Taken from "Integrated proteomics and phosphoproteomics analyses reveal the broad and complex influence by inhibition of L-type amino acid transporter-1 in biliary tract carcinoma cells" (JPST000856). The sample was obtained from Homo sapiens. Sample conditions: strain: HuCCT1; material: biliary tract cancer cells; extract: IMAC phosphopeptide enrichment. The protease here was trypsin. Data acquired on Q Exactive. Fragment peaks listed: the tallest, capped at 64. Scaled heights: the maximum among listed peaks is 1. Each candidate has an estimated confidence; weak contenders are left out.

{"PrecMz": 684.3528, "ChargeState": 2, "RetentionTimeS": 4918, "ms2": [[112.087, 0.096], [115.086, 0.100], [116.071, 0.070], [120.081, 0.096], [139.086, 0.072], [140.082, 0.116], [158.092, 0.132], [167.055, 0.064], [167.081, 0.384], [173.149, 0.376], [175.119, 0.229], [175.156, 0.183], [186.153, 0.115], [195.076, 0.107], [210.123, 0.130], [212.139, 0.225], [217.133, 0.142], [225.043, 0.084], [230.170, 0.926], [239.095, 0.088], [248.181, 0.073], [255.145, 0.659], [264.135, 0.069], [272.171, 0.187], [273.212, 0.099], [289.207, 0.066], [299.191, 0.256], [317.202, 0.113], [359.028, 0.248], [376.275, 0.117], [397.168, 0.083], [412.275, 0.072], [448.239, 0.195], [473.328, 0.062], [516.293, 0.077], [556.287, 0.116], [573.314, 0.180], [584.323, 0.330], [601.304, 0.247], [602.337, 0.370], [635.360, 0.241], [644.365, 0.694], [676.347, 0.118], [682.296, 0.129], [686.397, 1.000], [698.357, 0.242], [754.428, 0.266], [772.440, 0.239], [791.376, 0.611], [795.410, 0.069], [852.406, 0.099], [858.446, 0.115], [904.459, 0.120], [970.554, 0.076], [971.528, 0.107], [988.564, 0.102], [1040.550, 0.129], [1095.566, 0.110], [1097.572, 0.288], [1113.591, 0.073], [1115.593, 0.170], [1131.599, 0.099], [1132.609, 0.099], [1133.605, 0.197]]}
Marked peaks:
m/z 175.12: y1 +R
m/z 272.17: y2 +P
m/z 516.29: y4 +PF
m/z 573.31: y5 +G
m/z 686.40: y6 +L
m/z 858.45: y8 +GD
m/z 971.53: y9 +L
m/z 397.17: b1 +(+229.16)-S(+79.97)
m/z 682.30: b4 +LGD
m/z 852.41: b6 +LG
m/z 158.09: y1-17
m/z 255.15: y2-17
m/z 556.29: y5-17
m/z 412.28: b2-98
m/z 584.32: b4-98
m/z 754.43: b6-98
m/z 635.36: p-98(2+)
m/z 112.09: R-17 immonium
m/z 120.08: F immonium
m/z 230.17: cleaved tag
Sequences that fit:
1. (+229.16)-S(+79.97)LGDLGPFPR - very high
PTMs: a TMT 6/10/11-plex tag on the N-terminus and phosphorylation on S1 | Molecular formula: C56[13C]4H96N14[15N]O19P | Precursor error: +4.5 ppm | Source protein: Uncharacterized protein C6orf141 (C6orf141, Q5SZD1) | Organism: Homo sapiens